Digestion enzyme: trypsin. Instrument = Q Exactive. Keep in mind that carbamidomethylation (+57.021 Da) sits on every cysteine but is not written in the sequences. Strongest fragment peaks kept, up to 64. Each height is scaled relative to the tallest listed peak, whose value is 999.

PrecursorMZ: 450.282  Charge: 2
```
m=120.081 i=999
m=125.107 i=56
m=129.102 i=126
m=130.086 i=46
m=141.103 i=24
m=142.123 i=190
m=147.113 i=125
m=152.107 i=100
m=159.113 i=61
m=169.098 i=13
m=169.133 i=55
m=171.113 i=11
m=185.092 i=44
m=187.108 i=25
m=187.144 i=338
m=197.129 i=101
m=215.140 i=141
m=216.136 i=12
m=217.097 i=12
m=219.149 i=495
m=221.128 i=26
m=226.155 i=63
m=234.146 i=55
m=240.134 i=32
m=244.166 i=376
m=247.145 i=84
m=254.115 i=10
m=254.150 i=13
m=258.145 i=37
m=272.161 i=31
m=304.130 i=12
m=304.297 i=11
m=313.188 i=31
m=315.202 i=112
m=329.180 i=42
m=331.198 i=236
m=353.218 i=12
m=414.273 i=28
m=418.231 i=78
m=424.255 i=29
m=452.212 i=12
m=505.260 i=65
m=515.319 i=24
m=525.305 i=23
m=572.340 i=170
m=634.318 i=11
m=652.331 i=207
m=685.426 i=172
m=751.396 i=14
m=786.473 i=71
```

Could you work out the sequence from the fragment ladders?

The neutral mass of the precursor (m/z 450.282, 2+) is 898.549 Da.

y ions: C-terminus first, starting mass water plus a proton (19.018):
y1 147.113: +128.095 = K
y2 244.166: +97.053 = P
y3 315.202: +71.036 = A
y4 414.273: +99.071 = V
y5 515.319: +101.046 = T
y6 572.340: +57.021 = G
y7 685.426: +113.086 = L/I
y8 786.473: +101.047 = T
Spacing between the final y ion and MH+: 113.08 = L/I

Assigned peptide LTLGTVAPK, theoretical mass 898.549 Da. The steps do not tell L from I, so the letters chosen there are not shown by the ladders.

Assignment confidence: 0.99
Annotation: 129.10 (y1-H2O) | 130.09 (y1-NH3) | 147.11 (y1) | 187.14 (a2) | 197.13 (b2-H2O) | 215.14 (b2) | 226.16 (y2-H2O) | 240.13 (GTV-H2O internal) | 244.17 (y2) | 254.15 (TLG-H2O internal) | 258.15 (GTV internal) | 272.16 (TLG internal) | 315.20 (y3) | 329.18 (GTVA internal) | 414.27 (y4) | 515.32 (y5) | 572.34 (y6) | 685.43 (y7) | 786.47 (y8)